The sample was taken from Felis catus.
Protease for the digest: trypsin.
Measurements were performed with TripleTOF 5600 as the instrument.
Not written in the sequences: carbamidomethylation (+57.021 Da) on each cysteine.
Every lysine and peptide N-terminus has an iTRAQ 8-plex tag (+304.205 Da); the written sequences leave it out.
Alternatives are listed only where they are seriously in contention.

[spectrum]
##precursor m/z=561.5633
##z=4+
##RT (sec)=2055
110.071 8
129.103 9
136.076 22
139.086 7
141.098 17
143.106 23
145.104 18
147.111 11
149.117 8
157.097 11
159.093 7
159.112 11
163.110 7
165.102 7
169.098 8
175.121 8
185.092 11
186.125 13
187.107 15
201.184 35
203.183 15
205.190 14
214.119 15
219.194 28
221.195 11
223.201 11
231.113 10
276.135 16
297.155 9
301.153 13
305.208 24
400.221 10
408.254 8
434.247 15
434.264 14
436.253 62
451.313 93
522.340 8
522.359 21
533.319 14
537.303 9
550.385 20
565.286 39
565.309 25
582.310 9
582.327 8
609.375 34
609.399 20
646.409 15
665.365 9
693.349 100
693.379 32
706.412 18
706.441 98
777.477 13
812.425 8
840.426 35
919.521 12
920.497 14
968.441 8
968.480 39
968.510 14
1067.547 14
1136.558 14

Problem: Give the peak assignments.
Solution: y1 +K at 451.313; y2 +A at 522.359; y3 +S at 609.375; y4 +P at 706.441; y5 +A at 777.477; b1 +M at 436.253; b2 +E at 565.286; b3 +Q at 693.349; b4 +F at 840.426; b5 +Q at 968.480; b6 +V at 1067.547; b7-H2O at 1136.558; a1 at 408.254; a2 at 537.303; a3 at 665.365; a4 at 812.425; int. PS-CO at 157.097; int. VS-CO at 159.112; int. AP at 169.098; int. PS at 185.092; int. VN-CO at 186.125; int. VS at 187.107; int. VN at 214.119; int. QF at 276.135; int. SVN at 301.153; int. VSVN at 400.221

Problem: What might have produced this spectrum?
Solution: MEQFQVSVNVAPSAK (confident)

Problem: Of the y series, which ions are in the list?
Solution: y1, y2, y3, y4 and y5.

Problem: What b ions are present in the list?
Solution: b1, b2, b3, b4, b5 and b6.

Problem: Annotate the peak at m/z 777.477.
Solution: Ion y5 is the peak at m/z 777.477: the last 5 residues (APSAK), charge 1+.